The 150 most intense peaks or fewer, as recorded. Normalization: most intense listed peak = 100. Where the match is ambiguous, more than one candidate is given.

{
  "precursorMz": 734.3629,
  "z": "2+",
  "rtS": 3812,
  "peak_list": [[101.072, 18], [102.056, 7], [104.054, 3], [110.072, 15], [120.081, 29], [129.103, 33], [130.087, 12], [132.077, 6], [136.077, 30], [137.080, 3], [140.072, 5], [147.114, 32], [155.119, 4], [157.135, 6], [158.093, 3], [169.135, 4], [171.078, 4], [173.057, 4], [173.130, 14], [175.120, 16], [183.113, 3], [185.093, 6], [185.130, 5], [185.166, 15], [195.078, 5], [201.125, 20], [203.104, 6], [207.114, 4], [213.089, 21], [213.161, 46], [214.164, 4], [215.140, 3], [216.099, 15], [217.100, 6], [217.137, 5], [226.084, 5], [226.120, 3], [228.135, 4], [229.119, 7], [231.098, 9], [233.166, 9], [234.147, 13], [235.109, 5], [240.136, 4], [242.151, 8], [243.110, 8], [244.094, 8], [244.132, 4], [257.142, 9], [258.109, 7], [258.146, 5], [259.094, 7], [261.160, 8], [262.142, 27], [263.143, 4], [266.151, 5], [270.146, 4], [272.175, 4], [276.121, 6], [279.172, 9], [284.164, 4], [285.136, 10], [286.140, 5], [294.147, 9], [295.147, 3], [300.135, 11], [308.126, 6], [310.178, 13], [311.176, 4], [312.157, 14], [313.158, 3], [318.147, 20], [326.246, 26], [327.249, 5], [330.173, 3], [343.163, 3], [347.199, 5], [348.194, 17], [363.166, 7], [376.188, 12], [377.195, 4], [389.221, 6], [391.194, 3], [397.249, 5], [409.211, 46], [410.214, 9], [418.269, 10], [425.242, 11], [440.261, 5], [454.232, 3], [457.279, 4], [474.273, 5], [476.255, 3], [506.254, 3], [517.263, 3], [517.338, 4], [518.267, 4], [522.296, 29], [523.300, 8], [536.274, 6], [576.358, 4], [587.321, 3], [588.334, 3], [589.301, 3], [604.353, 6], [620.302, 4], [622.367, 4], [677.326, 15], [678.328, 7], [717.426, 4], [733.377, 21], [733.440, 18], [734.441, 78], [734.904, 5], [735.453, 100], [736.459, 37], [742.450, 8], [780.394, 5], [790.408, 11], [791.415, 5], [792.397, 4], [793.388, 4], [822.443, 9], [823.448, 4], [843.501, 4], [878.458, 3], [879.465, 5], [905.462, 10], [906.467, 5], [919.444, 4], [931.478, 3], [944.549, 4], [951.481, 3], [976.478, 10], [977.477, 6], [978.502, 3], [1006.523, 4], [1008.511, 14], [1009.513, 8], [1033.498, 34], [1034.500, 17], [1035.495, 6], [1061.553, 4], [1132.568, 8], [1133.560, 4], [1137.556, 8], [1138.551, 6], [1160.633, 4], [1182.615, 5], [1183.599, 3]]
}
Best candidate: FSTVGGELGSADTAR (confidence 99%)
Modifications: none | Elemental formula: C61H98N18O24 | Mass error: +7.6 ppm | Explained intensity: 14% | Bond coverage: 8 of 14 | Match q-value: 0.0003 | Observed mass: 1466.711 Da | Residues the ladder does not order: F1-S2, G6-E7, S10-A14
Peaks accounted for: 175.120 is y1; 620.302 is y6; 677.326 is y7; 790.408 is y8; 976.478 is y10; 1033.498 is y11; 1132.568 is y12; 235.109 is b2; 158.093 is y1-NH3; 217.100 is b2-H2O; 318.147 is b3-H2O; 207.114 is a2; 102.056 is imm(E); 120.081 is imm(F); 678.328 is y7 isotope; 791.415 is y8 isotope; 977.477 is y10 isotope; 1034.500 is y11 isotope; 1035.495 is y11 2nd isotope

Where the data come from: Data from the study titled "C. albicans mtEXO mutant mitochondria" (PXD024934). The origin of the sample is Candida albicans. Sample conditions: material: isolated mitochondria; extract: FASP trypsin digest. Proteins were digested with trypsin. Instrument used: LTQ Orbitrap Elite. Fragmentation used: HCD.